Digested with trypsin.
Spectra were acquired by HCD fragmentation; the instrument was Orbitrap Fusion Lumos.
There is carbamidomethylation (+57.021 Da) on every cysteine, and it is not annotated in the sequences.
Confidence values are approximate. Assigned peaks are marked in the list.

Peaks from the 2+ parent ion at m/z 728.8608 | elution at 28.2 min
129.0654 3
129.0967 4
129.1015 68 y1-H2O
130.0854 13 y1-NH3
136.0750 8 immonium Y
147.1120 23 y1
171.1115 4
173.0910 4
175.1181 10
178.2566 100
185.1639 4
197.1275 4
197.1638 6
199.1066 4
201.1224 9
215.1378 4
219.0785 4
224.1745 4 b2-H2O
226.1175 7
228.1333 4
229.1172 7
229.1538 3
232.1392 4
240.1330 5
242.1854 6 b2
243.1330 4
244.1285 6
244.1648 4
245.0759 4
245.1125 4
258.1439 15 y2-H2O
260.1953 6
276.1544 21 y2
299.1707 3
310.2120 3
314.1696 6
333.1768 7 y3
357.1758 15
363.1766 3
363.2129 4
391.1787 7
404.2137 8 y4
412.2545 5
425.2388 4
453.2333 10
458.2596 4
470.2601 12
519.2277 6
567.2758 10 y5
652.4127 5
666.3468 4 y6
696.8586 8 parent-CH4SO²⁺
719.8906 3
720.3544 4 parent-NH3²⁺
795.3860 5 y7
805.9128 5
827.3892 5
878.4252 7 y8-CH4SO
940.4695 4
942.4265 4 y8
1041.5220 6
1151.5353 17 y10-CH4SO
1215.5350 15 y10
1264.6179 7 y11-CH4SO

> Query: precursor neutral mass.
The expression (m/z − 1.00728) × 2 evaluates to 1455.707 Da.

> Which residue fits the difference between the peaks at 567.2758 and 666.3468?
For a gap of 99.0710, the match is valine (V), with residue mass 99.0684.

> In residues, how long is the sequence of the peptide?
Length: 12 residues.

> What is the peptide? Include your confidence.
KISWM[Oxidation]EVYAGEK
Estimated confidence: 99%

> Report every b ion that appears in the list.
b2.

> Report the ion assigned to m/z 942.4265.
m/z 942.4265 is identified as y8, representing the last 8 residues (MEVYAGEK), charge 1+.

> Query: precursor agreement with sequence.
Since the calculated m/z is 728.8607, the error works out to +0.2 ppm.

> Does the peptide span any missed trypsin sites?
The chain stayed uncut after K1, which makes 1.